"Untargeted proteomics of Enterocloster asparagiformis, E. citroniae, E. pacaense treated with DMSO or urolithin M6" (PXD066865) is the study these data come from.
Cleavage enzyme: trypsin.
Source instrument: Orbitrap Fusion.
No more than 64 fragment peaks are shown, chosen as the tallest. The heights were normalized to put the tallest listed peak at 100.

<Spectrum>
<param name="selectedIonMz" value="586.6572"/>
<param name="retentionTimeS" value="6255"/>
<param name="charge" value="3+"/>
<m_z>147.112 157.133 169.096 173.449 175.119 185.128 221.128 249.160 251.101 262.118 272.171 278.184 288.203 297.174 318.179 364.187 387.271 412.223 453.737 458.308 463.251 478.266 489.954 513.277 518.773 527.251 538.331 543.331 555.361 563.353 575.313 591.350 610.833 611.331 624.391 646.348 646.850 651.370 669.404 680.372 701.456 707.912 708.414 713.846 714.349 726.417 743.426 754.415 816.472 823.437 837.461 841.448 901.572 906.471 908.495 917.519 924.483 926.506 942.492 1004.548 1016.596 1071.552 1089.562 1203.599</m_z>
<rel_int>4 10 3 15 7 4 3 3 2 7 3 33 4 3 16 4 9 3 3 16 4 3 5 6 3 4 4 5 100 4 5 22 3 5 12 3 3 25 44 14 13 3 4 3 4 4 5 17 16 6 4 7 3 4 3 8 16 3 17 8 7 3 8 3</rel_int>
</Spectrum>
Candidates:
#1 KVSYLYSTFNPAVLR - high
Modified residues: none | Molecular formula: C83H128N20O22 | Error: -0.8 ppm | Intensity explained: 65% | Bonds covered: 11 of 14 | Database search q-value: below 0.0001
Peak identities:
169.10 int. PA
175.12 y1
251.10 int. SY
262.12 int. FN
278.18 y5 2+
288.20 y2
364.19 int. SYL
387.27 y3
412.22 b7-H2O 2+
458.31 y4
463.25 int. VSYL
478.27 b4
527.25 int. SYLY
538.33 y5-NH3
555.36 y5
563.35 a5
591.35 b5
669.40 y6
726.42 a6
754.42 b6
816.47 y7
823.44 b7-H2O
841.45 b7
917.52 y8
924.48 b8-H2O
942.49 b8
1004.55 y9
1071.55 b9-H2O
1089.56 b9
1203.60 b10